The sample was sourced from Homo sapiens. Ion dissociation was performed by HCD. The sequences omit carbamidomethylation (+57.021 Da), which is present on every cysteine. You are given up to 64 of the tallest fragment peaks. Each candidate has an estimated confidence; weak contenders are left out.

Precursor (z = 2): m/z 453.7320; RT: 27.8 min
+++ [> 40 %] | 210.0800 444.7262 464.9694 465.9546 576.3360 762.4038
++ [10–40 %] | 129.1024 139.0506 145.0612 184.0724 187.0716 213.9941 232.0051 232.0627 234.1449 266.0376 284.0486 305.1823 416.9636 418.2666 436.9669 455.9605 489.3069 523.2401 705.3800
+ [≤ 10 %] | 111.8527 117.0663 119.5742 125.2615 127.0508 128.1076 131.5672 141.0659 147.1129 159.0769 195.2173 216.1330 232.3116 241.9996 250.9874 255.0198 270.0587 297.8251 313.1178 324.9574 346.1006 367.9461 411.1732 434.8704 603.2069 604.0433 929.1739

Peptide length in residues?
Its length is 10 residues.

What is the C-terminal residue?
It is lysine (K).

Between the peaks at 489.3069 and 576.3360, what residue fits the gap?
The residue matching the gap of 87.0291 is serine (S), residue mass 87.0320.

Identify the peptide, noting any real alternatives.
GSGESALASK
Reliability: confident, 99%
Alternative assignments: none

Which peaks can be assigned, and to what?
  147.1129 y1
  234.1449 y2
  305.1823 y3
  418.2666 y4
  489.3069 y5
  576.3360 y6
  705.3800 y7
  762.4038 y8
  145.0612 b2
  129.1024 y1-H2O
  216.1330 y2-H2O
  127.0508 b2-H2O
  184.0724 b3-H2O
  313.1178 b4-H2O
  117.0663 a2
  444.7262 parent-H2O++
  141.0659 int. SA-H2O
  159.0769 int. SA
  187.0716 int. GE

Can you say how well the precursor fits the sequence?
Theoretical m/z = 453.7300, thus error = +4.4 ppm.

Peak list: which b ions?
b2.

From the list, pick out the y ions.
y1, y2, y3, y4, y5, y6, y7 and y8.

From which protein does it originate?
Phosphatase and actin regulator 2 (PHACTR2, O75167), residues 463 to 472.